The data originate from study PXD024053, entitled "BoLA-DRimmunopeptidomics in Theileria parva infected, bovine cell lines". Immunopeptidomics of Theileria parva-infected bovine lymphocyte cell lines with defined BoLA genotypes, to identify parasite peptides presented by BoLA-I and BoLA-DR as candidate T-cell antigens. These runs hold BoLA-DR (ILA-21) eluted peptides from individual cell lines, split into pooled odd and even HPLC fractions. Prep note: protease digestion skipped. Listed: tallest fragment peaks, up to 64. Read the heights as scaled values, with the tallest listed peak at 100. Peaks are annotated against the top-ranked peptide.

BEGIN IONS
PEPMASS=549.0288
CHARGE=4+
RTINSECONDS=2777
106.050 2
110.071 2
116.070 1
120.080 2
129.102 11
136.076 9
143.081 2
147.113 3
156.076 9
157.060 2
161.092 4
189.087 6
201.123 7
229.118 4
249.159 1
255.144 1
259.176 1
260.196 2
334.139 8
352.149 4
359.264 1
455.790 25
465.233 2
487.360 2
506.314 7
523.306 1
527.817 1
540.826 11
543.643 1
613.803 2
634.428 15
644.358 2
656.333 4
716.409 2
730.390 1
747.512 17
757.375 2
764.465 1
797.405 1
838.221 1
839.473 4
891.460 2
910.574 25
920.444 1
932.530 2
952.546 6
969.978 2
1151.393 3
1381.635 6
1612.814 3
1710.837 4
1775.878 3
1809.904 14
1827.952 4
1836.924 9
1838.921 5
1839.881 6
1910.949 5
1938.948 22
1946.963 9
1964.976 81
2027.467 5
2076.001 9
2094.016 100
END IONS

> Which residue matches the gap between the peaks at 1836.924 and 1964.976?
A difference of 128.052 is observed; it matches glutamine (Q), residue mass 128.059.

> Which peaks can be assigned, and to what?
y1+ = 156.076, y2+ = 255.144, y11+ = 1381.635, y15+ = 1836.924, y16+ = 1964.976, y17+ = 2094.016, b2+ = 229.118, b14+ = 1612.814, b15+ = 1775.878, b16+ = 1938.948, b16++ = 969.978, y16-H2O+ = 1946.963, y17-H2O+ = 2076.001, a2+ = 201.123, a16+ = 1910.949, immonium H = 110.071, immonium Y = 136.076

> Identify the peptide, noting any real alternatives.
VEQSRLVAERISEDYYVH
Assignment confidence: 99%

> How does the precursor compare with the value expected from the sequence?
Calc. m/z 549.0288, error 0.0 ppm.

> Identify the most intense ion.
m/z 2094.016 = y17+; the last 17 residues (EQSRLVAERISEDYYVH), charge 1+.

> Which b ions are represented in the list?
b2, b14, b15 and b16.

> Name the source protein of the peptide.
Transmembrane 9 superfamily member 4 (TM9SF4, A5D7E2), residues 115 to 132.